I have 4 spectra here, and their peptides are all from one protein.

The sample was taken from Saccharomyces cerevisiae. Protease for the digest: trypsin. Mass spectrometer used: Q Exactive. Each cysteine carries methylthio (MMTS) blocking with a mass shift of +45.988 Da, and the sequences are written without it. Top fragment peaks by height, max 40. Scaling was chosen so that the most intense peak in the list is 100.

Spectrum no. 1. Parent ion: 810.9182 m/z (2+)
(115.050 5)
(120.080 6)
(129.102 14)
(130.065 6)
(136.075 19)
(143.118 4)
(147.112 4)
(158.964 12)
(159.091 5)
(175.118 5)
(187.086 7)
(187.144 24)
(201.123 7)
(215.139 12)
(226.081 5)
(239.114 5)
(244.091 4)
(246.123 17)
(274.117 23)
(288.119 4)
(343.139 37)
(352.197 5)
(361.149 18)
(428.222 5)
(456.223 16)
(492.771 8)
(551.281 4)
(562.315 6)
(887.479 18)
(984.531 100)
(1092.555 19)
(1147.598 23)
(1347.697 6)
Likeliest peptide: SWSIYPPEVQSSLK
Chance of being right: 99%
Fragment assignments:
129.102 y1-H2O
136.075 Y immonium
147.112 y1
159.091 W immonium
201.123 int. SI
246.123 a2
274.117 b2
343.139 b3-H2O
361.149 b3
456.223 b4-H2O
492.771 y9²⁺
551.281 int. PPEVQ
562.315 y5
887.479 y8
984.531 y9
1147.598 y10
1347.697 y12

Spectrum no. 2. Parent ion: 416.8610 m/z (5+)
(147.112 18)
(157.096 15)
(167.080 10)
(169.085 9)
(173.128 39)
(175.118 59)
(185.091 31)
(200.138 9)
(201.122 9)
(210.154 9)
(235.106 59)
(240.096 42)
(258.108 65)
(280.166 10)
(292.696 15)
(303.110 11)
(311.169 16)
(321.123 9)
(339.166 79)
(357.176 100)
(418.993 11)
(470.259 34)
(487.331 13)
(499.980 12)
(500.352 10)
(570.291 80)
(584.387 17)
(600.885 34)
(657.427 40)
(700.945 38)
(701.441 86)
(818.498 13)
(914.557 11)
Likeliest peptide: EQVIIPSILLRPHPALKR
Chance of being right: 99%
Fragment assignments:
157.096 int. PS-CO
167.080 int. PS-H2O
173.128 int. SI-CO
175.118 y1
185.091 int. PS
200.138 y3-NH3²⁺
201.122 int. SI
240.096 b2-H2O
258.108 b2
292.696 y5²⁺
339.166 b3-H2O
357.176 b3
470.259 b4
487.331 y4
499.980 y13³⁺
584.387 y5
600.885 y10²⁺
657.427 y11²⁺
700.945 y12²⁺
818.498 y7

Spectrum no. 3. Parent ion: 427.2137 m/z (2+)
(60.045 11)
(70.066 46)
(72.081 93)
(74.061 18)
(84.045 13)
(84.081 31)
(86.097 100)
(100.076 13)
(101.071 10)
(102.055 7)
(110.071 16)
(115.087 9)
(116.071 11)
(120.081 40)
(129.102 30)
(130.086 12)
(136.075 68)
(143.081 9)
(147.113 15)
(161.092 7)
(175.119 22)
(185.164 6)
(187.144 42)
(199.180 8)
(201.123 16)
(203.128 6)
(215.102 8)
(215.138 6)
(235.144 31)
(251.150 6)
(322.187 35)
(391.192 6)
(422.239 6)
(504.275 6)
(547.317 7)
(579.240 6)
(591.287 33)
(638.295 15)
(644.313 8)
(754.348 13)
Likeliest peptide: VYGPDFR
Chance of being right: 98%
Fragment assignments:
70.066 P immonium
72.081 V immonium
120.081 F immonium
136.075 Y immonium
175.119 y1
235.144 a2
322.187 y2
591.287 y5
754.348 y6

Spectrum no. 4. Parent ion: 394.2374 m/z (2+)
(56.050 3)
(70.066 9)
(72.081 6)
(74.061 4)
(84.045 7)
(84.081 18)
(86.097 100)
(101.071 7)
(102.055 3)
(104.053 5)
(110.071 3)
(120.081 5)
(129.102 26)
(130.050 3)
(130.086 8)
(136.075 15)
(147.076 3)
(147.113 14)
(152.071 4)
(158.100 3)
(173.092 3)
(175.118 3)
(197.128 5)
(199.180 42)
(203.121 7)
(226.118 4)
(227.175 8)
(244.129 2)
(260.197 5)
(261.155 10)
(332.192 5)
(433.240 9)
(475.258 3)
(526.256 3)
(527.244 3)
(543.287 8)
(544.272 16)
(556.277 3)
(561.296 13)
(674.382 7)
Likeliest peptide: LLQTANK
Chance of being right: 99%
Fragment assignments:
74.061 T immonium
84.045 Q-NH3 immonium
84.081 K-NH3 immonium
86.097 L/I immonium
101.071 Q immonium
129.102 y1-H2O
130.086 y1-NH3
147.113 y1
173.092 int. TA
199.180 a2
227.175 b2
244.129 y2-NH3
261.155 y2
332.192 y3
433.240 y4
543.287 y5-H2O
544.272 y5-NH3
561.296 y5
674.382 y6

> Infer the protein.
tRNA (uracil-O(2)-)-methyltransferase (TRM44, Q02648).

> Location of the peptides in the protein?
LLQTANK (233-239), VYGPDFR (309-315), SWSIYPPEVQSSLK (351-364), EQVIIPSILLRPHPALKR (365-382).

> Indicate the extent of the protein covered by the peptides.
Residues covered: 46; residues in the protein: 567; coverage: 8%.